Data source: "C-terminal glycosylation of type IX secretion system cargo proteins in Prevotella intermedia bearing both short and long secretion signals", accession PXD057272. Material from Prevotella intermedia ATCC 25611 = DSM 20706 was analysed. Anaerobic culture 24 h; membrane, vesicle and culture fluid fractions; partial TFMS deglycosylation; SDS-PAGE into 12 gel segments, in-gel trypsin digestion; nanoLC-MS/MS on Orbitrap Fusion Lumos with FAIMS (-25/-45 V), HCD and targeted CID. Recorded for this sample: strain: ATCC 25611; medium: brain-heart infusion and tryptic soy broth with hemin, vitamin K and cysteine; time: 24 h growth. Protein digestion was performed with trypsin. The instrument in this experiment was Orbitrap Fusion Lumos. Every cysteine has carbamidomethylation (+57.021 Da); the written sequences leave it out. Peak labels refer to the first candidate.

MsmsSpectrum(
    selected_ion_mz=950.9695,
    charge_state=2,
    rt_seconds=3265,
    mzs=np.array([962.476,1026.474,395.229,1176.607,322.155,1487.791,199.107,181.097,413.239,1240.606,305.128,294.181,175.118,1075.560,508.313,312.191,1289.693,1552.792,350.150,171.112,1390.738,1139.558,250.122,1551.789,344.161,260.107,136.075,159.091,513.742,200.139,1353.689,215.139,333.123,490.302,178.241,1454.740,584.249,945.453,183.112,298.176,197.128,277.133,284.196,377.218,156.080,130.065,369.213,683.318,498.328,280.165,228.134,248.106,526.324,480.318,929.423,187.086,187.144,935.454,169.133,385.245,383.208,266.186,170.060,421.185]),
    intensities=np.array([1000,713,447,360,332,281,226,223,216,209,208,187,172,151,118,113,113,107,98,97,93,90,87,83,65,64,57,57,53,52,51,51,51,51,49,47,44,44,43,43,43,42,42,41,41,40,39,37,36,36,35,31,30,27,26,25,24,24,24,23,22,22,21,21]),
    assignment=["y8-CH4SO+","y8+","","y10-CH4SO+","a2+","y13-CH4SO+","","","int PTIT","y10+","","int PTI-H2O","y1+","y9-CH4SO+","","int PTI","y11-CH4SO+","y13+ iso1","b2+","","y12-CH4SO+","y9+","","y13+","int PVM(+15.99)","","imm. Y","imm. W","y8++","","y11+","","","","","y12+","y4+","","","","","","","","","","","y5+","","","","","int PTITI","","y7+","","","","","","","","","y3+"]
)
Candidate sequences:
* WYPTITIPVM(+15.99)VYMDR [firm, 99%]
Mods: oxidation on M10 | Formula: C89H133N19O23S2 | Calculated mass: 1899.9263 Da | Cleavages seen: 11 of 14 | Precursor neutral mass: 1899.924 Da